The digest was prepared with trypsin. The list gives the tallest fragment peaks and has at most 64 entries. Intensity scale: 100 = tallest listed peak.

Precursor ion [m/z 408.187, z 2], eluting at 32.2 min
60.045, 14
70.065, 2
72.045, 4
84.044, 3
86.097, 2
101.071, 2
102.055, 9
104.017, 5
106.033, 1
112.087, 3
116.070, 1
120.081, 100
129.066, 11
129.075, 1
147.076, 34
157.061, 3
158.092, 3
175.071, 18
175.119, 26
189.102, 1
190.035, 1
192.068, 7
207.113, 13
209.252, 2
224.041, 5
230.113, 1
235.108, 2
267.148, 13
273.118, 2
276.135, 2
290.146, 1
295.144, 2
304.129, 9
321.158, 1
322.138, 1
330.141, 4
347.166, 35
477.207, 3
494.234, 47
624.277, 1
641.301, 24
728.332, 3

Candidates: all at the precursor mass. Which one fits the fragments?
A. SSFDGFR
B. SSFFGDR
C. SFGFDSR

B - SSFFGDR. The b and y ion matches total 7 for A, 9 for B and 3 for C.

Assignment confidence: very strong, 99%
Annotation: imm. F 120.081, y4 494.234, y3 347.166, a2 147.076, y1 175.119, y5 641.301, b2 175.071, a1 60.045, internal-FF-CO 267.148, internal-SF-CO 207.113, b3-H2O 304.129, y3-NH3 330.141, y1-NH3 158.092, y6 728.332, y4-NH3 477.207, b2-H2O 157.061, imm. R-NH3 112.087, internal-SF 235.108, y2-NH3 273.118, internal-FF 295.144, b3 322.138, y5-NH3 624.277, y5++ 321.158, y2 290.146